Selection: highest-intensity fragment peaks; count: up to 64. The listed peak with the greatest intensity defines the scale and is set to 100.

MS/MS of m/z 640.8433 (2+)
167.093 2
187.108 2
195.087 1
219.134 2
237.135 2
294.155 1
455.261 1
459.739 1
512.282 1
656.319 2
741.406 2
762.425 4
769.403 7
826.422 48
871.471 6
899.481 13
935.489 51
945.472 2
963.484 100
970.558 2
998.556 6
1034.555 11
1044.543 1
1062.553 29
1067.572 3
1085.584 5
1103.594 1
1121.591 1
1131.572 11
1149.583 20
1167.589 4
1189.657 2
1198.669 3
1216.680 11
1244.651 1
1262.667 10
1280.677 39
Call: M(+15.99)PRGPTLGHVSL (near certain)
Molecular formula: C55H93N17O16S
Calculated mass: 1279.6707 Da
Precursor error: +1.1 ppm
Bond coverage: 6 of 11
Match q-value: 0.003
Protein match: ATP-dependent zinc metalloprotease YME1L1 (YME1L1, Q96TA2)
Position in protein: 622-633
Measured neutral mass: 1279.672 Da
Residues whose order the peaks leave open: M1-T6
Identified fragments: 219.134 is y2 +SL; 455.261 is y4 +HV; 512.282 is y5 +G; 656.319 is b6; 769.403 is b7 +L; 826.422 is b8 +G; 963.484 is b9 +H; 1062.553 is b10 +V; 1149.583 is b11 +S; 762.425 is b8-CH4SO; 899.481 is b9-CH4SO; 945.472 is b9-H2O; 998.556 is b10-CH4SO; 1044.543 is b10-H2O; 1085.584 is b11-CH4SO; 1131.572 is b11-H2O; 741.406 is a7; 935.489 is a9; 1034.555 is a10; 1121.591 is a11; 1280.677 is p; 167.093 is GH-CO internal; 187.108 is VS internal; 195.087 is GH internal; 237.135 is HV internal; 294.155 is GHV internal

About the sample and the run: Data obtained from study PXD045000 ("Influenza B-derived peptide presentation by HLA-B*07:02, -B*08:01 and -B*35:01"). Sample species: Homo sapiens. Sample details: strain: C1R.B*07:02; material: B-lymphoblastoid cells; genotype: transfected with HLA-B*07:02; treatment: uninfected; extract: HLA class I peptides immunopurified with W6/32 antibody; fraction: pool 9. Digestion: none; peptides measured without protease treatment. MS/MS acquired on Q Exactive.